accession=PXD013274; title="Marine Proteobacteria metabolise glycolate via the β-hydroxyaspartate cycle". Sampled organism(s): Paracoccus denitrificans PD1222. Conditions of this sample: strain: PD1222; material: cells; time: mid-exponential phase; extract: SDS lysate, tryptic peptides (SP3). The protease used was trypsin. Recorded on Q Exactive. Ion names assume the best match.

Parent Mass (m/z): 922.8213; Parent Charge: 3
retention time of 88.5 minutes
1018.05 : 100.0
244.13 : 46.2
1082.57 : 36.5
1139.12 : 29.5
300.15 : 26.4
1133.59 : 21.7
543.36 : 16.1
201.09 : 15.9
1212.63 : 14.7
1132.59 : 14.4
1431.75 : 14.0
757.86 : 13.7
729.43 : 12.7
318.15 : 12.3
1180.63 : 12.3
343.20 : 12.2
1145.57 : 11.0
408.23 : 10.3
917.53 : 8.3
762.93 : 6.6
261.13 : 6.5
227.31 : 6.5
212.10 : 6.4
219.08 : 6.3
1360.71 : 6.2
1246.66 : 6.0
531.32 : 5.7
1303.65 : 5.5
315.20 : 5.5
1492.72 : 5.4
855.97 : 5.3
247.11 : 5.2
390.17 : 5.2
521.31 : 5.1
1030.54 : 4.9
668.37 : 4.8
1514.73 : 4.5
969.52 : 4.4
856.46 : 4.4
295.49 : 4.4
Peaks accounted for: 244.13 b(3), 247.11 internal-VM[+15.9949], 261.13 internal-M[+15.9949]L, 300.15 internal-ADL, 315.20 a(4), 318.15 internal-AVM[+15.9949], 343.20 b(4), 390.17 internal-M[+15.9949]LE, 543.36 y(5), 729.43 y(7), 762.93 y(15)++, 855.97 y(17)++, 969.52 y(19)++, 1018.05 y(20)++, 1082.57 y(21)++, 1139.12 y(22)++, 1212.63 y(23)++
Ranked matches:
#1 TAAVM[+15.9949]LEPVQGEGGIRPLSDADLAAIR, probability 90%
PTMs: oxidation on M5; Formula: C118H200N34O40S; Theoretical neutral mass: 2765.4382 Da; Precursor error: +1.4 ppm; Explained intensity: 64%; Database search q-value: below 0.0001; Source protein: Acetylornithine aminotransferase (argD, A1B3N9); Order taken from the database: T1-A3, V9-Q10, G11-E12, G13-D20, A21-D22, L23-R27